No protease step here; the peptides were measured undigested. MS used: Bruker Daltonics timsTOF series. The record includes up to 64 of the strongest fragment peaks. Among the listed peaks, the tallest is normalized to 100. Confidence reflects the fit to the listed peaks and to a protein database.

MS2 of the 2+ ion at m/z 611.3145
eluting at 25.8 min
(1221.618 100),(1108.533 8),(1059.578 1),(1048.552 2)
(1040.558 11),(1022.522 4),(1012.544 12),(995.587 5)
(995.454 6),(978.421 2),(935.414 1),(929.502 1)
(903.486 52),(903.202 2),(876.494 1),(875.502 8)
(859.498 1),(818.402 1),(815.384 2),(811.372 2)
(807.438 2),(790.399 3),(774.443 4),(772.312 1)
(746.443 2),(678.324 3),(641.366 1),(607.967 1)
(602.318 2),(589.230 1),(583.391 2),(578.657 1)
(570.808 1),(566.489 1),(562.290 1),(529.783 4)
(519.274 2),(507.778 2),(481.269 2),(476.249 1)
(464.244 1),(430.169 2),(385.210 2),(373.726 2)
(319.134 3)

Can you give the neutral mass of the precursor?
Mass (neutral) 1220.614 Da, computed as (m/z − 1.00728) × 2.

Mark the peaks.
319.134 y2 +HY
995.454 y7
1108.533 y8 +L
774.443 b6
903.486 b7 +E
1040.558 b8 +H
430.169 y3-H2O
978.421 y7-NH3
481.269 b4-NH3
1022.522 b8-H2O
746.443 a6
875.502 a7
1012.544 a8
602.318 prec-H2O^2
1221.618 prec
385.210 internal-LDR
562.290 internal-RLYE
876.494 a7 isotope

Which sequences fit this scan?
LLDRLYEHY
Match confidence: 0.99